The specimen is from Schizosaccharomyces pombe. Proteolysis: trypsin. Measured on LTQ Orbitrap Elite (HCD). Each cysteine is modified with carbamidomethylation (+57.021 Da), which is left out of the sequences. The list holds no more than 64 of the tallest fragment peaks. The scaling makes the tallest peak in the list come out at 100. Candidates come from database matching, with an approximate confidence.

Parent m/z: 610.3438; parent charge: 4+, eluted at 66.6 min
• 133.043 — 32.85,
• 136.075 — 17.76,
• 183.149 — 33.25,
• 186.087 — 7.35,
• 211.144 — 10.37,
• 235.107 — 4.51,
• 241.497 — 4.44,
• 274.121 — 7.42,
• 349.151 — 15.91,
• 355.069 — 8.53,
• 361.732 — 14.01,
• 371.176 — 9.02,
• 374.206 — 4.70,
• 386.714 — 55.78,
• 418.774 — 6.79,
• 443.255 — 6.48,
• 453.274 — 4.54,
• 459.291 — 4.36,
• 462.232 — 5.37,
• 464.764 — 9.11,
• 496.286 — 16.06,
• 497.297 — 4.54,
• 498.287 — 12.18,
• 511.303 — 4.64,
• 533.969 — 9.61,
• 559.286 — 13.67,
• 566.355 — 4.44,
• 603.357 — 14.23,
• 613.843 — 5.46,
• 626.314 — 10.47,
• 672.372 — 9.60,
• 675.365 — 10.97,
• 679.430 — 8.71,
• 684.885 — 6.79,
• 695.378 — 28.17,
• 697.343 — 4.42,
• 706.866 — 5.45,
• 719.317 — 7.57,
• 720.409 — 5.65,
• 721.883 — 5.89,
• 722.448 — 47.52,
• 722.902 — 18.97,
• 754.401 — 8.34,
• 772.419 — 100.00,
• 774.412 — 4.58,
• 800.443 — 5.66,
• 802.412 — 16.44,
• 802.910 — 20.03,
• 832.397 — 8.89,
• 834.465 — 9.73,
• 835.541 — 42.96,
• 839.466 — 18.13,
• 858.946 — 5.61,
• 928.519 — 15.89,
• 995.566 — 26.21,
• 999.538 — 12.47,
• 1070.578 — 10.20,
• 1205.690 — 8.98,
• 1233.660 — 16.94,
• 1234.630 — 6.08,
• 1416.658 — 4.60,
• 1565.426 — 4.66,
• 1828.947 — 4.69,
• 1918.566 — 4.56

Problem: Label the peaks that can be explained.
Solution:
mz,ion
133.043,immonium C(cam)
136.075,immonium Y
183.149,internal IP-CO
186.087,internal AN
211.144,internal IP
235.107,internal YA
274.121,internal LC
349.151,internal YAN
361.732,b6++
371.176,internal LCP
374.206,internal PIY
386.714,y7++
443.255,y8++
459.291,y4
462.232,internal IYAN
496.286,b4
498.287,b8++
559.286,internal PIYAN
566.355,internal PEIIL
603.357,b10++
626.314,internal PSELQA
672.372,internal PIYANL
675.365,y6
684.885,b11++
720.409,b12++
722.448,b6
754.401,y7-H2O
772.419,y7
802.412,y14++
802.910,y14++ 13C
835.541,b7
858.946,y15++
995.566,b8
999.538,y9
1070.578,y10
1205.690,b10
1233.660,y11

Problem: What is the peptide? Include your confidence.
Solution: RIPEIILCPIYANLPSELQAK, almost certain